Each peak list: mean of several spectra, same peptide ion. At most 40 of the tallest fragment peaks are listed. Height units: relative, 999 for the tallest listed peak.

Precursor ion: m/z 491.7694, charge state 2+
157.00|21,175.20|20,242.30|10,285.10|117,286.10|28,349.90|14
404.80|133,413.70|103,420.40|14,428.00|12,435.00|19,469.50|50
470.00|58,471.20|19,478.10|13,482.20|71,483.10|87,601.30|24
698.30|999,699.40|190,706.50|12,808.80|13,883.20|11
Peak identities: y5 (601.30), y6 +P (698.30), y7 2+ +Q (413.70), b2 +VG (157.00), b3 +Q (285.10), y7-H2O 2+ (404.80), y6 isotope (699.40)
Likeliest peptide: VGQPLPSER (confidence 99%)
Modifications: none; Theoretical neutral mass: 981.5243 Da; Explained intensity: 78%; Bond coverage: 3 of 8; Order taken from the database: V1-G2, L5-R9

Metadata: The origin of the sample is Escherichia coli. Fragmentation method: CID. Fragment masses are of low resolution, good to about 0.5 m/z.